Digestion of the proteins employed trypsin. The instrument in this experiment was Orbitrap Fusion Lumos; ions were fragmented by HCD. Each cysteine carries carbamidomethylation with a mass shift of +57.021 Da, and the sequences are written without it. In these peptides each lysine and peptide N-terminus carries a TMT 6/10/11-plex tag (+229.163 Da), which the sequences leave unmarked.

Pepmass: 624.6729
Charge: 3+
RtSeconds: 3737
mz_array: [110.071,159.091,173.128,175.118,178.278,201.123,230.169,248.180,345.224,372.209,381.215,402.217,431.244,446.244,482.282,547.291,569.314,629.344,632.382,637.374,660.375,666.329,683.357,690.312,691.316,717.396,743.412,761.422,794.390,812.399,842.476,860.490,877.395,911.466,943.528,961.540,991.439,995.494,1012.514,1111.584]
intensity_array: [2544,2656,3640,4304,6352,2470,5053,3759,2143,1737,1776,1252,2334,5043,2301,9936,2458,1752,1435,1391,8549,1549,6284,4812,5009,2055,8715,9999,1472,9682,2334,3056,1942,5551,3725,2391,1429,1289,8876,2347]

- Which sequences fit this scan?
  TDTLTVTVENSHGLR, very high, 99%

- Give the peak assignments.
  y1 175.118
y3 345.224
y4 482.282
y5 569.314
y6 683.357
y7 812.399
y8 911.466
y9 1012.514
y10 1111.584
b2 446.244
b3 547.291
b4 660.375
b5 761.422
b6 860.490
b7 961.540
y6-17 666.329
y7-18 794.390
y9-17 995.494
b5-18 743.412
b6-18 842.476
b7-18 943.528
a4 632.382
internal-TV-28 173.128
internal-TV 201.123
imm(H) 110.071
whole tag 230.169

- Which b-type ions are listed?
  b2, b3, b4, b5, b6 and b7.